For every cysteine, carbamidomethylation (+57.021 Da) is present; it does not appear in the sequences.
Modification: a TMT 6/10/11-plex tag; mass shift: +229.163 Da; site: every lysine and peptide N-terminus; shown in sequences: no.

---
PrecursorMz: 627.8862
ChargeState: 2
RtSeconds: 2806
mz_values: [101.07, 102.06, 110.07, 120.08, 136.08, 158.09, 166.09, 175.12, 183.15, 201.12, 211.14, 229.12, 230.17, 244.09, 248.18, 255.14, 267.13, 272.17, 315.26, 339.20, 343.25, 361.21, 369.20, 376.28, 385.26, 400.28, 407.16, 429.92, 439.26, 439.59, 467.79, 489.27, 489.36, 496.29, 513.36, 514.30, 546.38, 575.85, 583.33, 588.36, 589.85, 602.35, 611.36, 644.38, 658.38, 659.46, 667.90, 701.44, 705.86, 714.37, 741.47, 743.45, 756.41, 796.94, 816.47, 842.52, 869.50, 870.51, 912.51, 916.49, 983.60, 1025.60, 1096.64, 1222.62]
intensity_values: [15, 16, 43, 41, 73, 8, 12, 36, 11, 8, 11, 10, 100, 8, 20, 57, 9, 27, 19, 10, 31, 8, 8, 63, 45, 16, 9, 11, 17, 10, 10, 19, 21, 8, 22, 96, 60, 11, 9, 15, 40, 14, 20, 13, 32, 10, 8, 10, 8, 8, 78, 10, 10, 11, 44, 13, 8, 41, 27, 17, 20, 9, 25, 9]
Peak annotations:
- y(1), 175.12
- y(2), 272.17
- y(3), 385.26
- y(4), 514.30
- y(8), 912.51
- b(1), 343.25
- b(2), 400.28
- b(3), 513.36
- b(5), 741.47
- b(6), 870.51
- b(7), 983.60
- y(1)-NH3, 158.09
- y(2)-NH3, 255.14
- y(4)-H2O, 496.29
- a(1), 315.26
- a(6), 842.52
- Imm-E, 102.06
- whole tag, 230.17
Likeliest peptide: LGIIDELPR
P(correct): 99%
Mods: only the fixed ones; Chemical formula: C54[13C]4H100N13[15N]O16; Monoisotopic mass: 1253.7546 Da; Mass error: +2.6 ppm; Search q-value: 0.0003

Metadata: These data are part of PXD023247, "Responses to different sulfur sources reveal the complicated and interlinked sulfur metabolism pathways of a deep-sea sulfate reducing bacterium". The sample analysed here came from Oceanidesulfovibrio marinus. Experimental condition: run type: fraction series; strain: CS1; material: cells. Digest: trypsin. Setup: Q Exactive Plus, HCD.